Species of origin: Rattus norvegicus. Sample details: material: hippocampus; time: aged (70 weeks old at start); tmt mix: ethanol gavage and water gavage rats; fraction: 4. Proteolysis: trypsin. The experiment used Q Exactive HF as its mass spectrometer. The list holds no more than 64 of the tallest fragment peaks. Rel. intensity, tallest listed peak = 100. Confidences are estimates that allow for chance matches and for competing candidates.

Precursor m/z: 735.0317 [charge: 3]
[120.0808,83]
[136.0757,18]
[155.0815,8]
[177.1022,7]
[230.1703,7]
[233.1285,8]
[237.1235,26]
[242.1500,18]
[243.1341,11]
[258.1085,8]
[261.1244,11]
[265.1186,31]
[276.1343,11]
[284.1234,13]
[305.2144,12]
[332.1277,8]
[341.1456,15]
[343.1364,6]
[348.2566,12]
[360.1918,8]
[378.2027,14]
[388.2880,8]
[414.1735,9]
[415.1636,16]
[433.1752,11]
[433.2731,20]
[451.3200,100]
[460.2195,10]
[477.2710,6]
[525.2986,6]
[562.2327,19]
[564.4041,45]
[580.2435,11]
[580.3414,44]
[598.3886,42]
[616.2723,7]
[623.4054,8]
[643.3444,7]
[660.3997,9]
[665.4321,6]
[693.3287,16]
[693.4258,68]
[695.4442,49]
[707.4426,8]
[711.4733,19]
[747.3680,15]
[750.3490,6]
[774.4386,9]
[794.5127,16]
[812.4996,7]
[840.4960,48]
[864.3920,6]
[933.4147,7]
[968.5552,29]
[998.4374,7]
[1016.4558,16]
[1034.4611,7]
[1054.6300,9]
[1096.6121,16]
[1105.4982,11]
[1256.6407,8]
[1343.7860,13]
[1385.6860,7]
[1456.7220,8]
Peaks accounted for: 747.3680 is y7, 433.2731 is b1 +(tmtpro)-Q, 580.3414 is b2 +F, 693.4258 is b3 +L, 840.4960 is b4 +F, 968.5552 is b5 +Q, 1096.6121 is b6 +Q, 1256.6407 is b7 +C(cam), 1385.6860 is b8 +E, 1456.7220 is b9 +A, 242.1500 is y2-H2O, 243.1341 is y2-NH3, 665.4321 is a3, 812.4996 is a4, 284.1234 is PGE internal, 341.1456 is PGEG internal, 616.2723 is PGEGFQ internal, 120.0808 is immonium F, 305.2144 is cleaved tag
Top hit: (tmtpro)-QFLFQQC(cam)EAPGEGFQL
Confidence in the match: 0.99
Not ruled out: -
Chemical formula: C94[13C]7H148N22[15N]2O29S; Theoretical neutral mass: 2202.0740 Da; Mass error: -0.3 ppm; Bond coverage: 9 of 15; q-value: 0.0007; Source protein: Importin subunit alpha-6 (Kpna5, Q56R16); Position in protein: 524-539; Precursor neutral mass: 2202.073 Da; Order taken from the database: P10-L16